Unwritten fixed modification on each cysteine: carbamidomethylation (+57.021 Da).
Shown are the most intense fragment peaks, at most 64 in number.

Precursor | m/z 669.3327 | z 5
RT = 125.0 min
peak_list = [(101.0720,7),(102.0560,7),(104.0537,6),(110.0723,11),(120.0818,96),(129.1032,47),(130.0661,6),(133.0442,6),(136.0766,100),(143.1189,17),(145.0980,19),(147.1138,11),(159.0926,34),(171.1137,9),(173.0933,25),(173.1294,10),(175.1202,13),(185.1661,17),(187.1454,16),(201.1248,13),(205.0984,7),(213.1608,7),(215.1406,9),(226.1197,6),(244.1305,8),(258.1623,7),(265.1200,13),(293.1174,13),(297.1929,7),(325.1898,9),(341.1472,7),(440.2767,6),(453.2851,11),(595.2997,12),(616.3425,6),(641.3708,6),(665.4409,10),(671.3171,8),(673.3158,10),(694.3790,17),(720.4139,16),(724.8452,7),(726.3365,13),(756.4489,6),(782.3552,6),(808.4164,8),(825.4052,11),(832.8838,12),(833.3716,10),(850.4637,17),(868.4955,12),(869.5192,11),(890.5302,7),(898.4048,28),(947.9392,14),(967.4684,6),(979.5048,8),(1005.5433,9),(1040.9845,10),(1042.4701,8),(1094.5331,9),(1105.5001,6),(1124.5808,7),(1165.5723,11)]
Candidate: VLKP(+15.99)GGVFGVYEWVMTDKYDETNEEHRK
Conf.: fairly confident
Also possible: nothing close
Theoretical neutral mass: 3341.6027 Da; Precursor mass error: +7.3 ppm; Bond coverage: 10 of 27; Source protein: Sterol 24-C-methyltransferase (ERG6, O74198); Protein positions: 216-243; Organism: Candida albicans; Measured neutral mass: 3341.627 Da; Order not shown by the fragments: V1-L2, K3-Y11, K18-E25, H26-R27
Fragment matches: 147.1138 = y1, 440.2767 = y3, 724.8452 = y11++, 782.3552 = y12++, 832.8838 = y13++, 898.4048 = y14++, 947.9392 = y15++, 1040.9845 = y16++, 1105.5001 = y17++, 213.1608 = b2, 129.1032 = y1-H2O, 185.1661 = a2, 205.0984 = int(FG), 244.1305 = int(DK), 265.1200 = int(YE-CO), 293.1174 = int(YE), 102.0560 = immonium E, 104.0537 = immonium M, 110.0723 = immonium H, 120.0818 = immonium F, 136.0766 = immonium Y, 159.0926 = immonium W

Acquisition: Sample: Candida albicans. The sample: material: isolated mitochondria; extract: FASP trypsin digest. enzyme=trypsin. Spectra from LTQ Orbitrap Elite, fragmentation method HCD.